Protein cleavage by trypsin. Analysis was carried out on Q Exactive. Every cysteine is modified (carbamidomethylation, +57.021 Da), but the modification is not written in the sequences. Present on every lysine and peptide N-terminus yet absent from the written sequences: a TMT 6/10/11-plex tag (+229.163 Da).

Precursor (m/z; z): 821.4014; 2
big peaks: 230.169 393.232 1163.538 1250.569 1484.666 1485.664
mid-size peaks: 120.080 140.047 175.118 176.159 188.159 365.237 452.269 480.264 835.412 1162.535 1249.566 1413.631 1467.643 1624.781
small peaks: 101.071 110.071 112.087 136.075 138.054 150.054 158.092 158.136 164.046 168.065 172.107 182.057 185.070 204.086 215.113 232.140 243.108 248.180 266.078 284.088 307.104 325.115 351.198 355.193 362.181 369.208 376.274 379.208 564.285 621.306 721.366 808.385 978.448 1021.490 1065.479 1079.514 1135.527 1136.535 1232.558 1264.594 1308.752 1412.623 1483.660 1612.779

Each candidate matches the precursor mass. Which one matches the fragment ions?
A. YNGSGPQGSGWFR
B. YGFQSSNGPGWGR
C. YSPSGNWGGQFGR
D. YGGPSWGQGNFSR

The answer is YSPSGNWGGQFGR, option C. Looking at matched b and y ions, we get 4 for A, 4 for B, 15 for C and 4 for D.

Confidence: 0.99
Annotation:
mz,ion
175.118,y1 +R
232.140,y2 +G
379.208,y3 +F
564.285,y5 +GQ
621.306,y6 +G
978.448,y9 +GNW
1065.479,y10 +S
1162.535,y11 +P
1249.566,y12 +S
393.232,b1 +Y
480.264,b2 +S
721.366,b5 +PSG
835.412,b6 +N
1021.490,b7 +W
1135.527,b9 +GG
158.092,y1-17
215.113,y2-17
362.181,y3-17
365.237,a1
452.269,a2
243.108,internal GGQ
101.071,immonium Q
112.087,immonium R-17
120.080,immonium F
136.075,immonium Y
230.169,intact tag